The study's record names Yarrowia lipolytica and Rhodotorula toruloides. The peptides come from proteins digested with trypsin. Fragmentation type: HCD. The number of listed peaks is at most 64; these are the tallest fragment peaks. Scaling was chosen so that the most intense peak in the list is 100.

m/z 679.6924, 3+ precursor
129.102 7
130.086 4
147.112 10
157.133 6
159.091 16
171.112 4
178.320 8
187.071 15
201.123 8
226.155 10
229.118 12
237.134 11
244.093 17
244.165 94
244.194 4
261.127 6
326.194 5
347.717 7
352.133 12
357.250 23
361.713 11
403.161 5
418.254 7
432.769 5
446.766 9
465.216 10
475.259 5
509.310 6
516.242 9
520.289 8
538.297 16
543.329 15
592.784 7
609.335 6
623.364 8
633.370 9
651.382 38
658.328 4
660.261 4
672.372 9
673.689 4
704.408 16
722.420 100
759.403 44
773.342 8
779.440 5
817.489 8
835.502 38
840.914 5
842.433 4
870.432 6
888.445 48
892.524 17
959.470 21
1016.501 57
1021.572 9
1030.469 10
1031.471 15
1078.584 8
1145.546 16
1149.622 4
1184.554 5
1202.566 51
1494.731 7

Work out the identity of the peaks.
147.112 [y1]; 244.165 [y2]; 357.250 [y3]; 543.329 [y4]; 672.372 [y5]; 759.403 [y6]; 888.445 [y7]; 1016.501 [y9]; 1145.546 [y10]; 1202.566 [y11]; 658.328 [y12++]; 237.134 [b2]; 538.297 [b5]; 651.382 [b6]; 326.194 [b6++]; 722.420 [b7]; 361.713 [b7++]; 835.502 [b8]; 418.254 [b8++]; 892.524 [b9]; 446.766 [b9++]; 1021.572 [b10]; 1078.584 [b11]; 1149.622 [b12]; 1494.731 [b15]; 840.914 [b16++]; 129.102 [y1-H2O]; 130.086 [y1-NH3]; 226.155 [y2-H2O]; 870.432 [y7-H2O]; 1184.554 [y11-H2O]; 592.784 [y11-H2O++]; 520.289 [b5-H2O]; 633.370 [b6-H2O]; 704.408 [b7-H2O]; 817.489 [b8-H2O]; 673.689 [precursor-H2O+++]; 171.112 [internal IG]; 187.071 [internal GE]; 201.123 [internal SL]; 244.093 [internal GEG]; 403.161 [internal SEW]; 516.242 [internal SEWL]; 159.091 [imm(W)]

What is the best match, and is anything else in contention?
{"VHTSLIAIGEGAESEWLPK": "confident"}

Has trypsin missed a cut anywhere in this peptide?
None.

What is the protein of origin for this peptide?
AAA domain (Dynein-related subfamily)-domain containing protein (AAT19DRAFT_9623, A0A2T0A2P8, Rhodotorula toruloides), residues 1418 to 1436; number of other genes with the same peptide: 3.

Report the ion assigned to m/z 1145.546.
m/z 1145.546 is assigned as y10, that is, the last 10 residues (EGAESEWLPK), charge 1+.